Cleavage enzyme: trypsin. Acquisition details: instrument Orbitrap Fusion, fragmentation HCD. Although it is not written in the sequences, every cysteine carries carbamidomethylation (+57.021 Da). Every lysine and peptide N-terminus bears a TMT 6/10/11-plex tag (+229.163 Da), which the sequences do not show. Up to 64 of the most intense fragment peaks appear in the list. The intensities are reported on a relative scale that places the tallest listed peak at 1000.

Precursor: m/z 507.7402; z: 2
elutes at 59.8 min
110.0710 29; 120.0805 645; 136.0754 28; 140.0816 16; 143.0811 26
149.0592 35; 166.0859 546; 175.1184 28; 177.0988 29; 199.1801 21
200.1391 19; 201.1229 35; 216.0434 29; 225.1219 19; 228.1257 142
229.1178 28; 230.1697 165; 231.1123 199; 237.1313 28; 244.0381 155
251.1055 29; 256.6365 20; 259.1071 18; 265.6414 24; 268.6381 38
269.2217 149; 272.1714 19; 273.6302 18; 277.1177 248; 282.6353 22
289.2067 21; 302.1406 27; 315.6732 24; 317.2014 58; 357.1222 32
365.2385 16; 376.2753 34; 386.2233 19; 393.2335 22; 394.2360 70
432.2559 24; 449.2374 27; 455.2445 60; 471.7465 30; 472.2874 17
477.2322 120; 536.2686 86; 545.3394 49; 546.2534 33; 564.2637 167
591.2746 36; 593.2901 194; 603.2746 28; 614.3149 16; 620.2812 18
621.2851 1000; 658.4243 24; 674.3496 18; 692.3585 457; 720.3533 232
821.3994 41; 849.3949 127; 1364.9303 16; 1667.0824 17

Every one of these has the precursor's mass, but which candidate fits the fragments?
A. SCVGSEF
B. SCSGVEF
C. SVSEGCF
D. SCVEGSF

Candidate B: SCSGVEF. Per candidate, the matched b and y ions number 5 for A, 7 for B, 3 for C and 4 for D.

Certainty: confident
Ion assignments: 621.2851 -> b4, 120.0805 -> imm(F), 166.0859 -> y1, 692.3585 -> a5, 277.1177 -> y2-H2O, 720.3533 -> b5, 593.2901 -> a4, 564.2637 -> b3, 230.1697 -> tag ion, 849.3949 -> b6, 477.2322 -> b2, 536.2686 -> a3, 317.2014 -> b1, 821.3994 -> a6, 201.1229 -> int(VE-CO), 546.2534 -> b3-H2O, 603.2746 -> b4-H2O, 229.1178 -> int(VE), 449.2374 -> a2, 289.2067 -> a1